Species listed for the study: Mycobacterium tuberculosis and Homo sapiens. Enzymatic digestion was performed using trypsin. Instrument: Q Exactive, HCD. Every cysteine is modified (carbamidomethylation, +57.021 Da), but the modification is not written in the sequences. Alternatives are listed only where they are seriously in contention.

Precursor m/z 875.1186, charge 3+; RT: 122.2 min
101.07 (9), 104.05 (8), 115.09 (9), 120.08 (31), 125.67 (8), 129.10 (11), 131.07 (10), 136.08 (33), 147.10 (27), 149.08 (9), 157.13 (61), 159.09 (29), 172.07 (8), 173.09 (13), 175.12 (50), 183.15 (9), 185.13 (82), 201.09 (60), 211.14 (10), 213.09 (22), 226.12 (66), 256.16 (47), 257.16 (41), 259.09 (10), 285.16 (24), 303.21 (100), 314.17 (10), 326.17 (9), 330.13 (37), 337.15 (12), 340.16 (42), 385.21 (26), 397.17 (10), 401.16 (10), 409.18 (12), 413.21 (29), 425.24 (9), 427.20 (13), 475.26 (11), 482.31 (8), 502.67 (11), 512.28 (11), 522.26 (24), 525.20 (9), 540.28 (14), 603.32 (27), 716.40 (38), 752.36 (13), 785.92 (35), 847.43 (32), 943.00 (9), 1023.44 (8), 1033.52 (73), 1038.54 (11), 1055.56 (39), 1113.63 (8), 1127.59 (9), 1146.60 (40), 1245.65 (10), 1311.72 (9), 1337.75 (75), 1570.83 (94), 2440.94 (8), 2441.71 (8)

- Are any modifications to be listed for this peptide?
  No, none.

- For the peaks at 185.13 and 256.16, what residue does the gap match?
  The interval measures 71.03 and matches alanine (A), residue mass 71.04.

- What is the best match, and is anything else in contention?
  ALAEEPQNSLPDIVIWMLQGDKR
Assignment confidence: 99%

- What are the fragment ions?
  y1 (175.12), y2 (303.21), y4 (475.26), y5 (603.32), y6 (716.40), y7 (847.43), y8 (1033.52), y9 (1146.60), y13 (1570.83), y13^2 (785.92), y16^2 (943.00), y18^2 (1055.56), b2 (185.13), b3 (256.16), b4 (385.21), a2 (157.13), AE-CO internal (173.09), LP-CO internal (183.15), AE internal (201.09), LP internal (211.14), PD internal (213.09), PQ internal (226.12), EE internal (259.09), LAE internal (314.17), LPD internal (326.17), AEE internal (330.13), PQN internal (340.16), PDIV internal (425.24), PQNSL internal (540.28), imm Q (101.07), imm M (104.05), imm W (159.09)

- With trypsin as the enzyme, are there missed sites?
  1 skipped, after K22.

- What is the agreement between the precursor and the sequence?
  The computed m/z is 875.1231; the error is therefore -5.2 ppm.

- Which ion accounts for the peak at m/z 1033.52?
  You are looking at y8 at m/z 1033.52, which corresponds to the last 8 residues (WMLQGDKR), charge 1+.

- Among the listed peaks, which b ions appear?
  b2, b3 and b4.